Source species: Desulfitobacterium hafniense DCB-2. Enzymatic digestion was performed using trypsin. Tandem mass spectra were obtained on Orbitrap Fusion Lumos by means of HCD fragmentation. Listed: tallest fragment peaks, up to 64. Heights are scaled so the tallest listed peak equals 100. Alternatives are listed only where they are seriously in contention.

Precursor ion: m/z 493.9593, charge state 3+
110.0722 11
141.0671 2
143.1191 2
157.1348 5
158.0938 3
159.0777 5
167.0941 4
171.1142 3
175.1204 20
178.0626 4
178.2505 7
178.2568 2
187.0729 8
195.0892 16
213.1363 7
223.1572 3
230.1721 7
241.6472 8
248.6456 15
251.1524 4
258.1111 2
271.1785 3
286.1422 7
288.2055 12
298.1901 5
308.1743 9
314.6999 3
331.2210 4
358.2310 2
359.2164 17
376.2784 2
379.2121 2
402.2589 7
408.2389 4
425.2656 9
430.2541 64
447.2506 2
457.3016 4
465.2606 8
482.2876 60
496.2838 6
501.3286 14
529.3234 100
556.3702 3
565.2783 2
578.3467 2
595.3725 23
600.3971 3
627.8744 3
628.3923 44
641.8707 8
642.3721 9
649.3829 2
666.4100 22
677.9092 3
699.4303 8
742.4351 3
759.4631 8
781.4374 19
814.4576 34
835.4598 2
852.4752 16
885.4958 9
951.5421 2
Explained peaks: 110.0722 imm H, 143.1191 int AV-CO, 158.0938 y1-NH3, 159.0777 int AD-CO, 167.0941 int GH-CO, 171.1142 int AV, 175.1204 y1, 187.0729 int AD, 195.0892 int GH, 213.1363 y3(2+), 223.1572 int HL-CO, 230.1721 tag ion, 241.6472 y4(2+), 251.1524 int HL, 258.1111 int ADA, 271.1785 y2-NH3, 286.1422 int VAD, 288.2055 y2, 298.1901 y5(2+), 308.1743 int LGH, 331.2210 a1, 359.2164 b1, 379.2121 int ALGH, 402.2589 a2, 408.2389 y3-NH3, 425.2656 y3, 430.2541 b2, 465.2606 y4-NH3, 482.2876 y4, 501.3286 a3, 529.3234 b3, 578.3467 y5-NH3, 595.3725 y5, 600.3971 a4, 628.3923 b4, 649.3829 y6-NH3, 666.4100 y6, 699.4303 b5, 781.4374 y7, 814.4576 b6, 852.4752 y8, 885.4958 b7, 951.5421 y9
Peptide candidates: {"(tmt)-EAVVADALGHLR": "secure"}
Mods: a TMT 6/10/11-plex tag on the N-terminus
Chemical formula: C62[13C]4H111N18[15N]O19
Explained intensity: 87%
Cleavages seen: 11 of 11
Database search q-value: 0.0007
Protein match: Aspartate--tRNA(Asp/Asn) ligase (aspS, B8FQR6)
Residues: 399-410
Order not fixed by the main ion series: none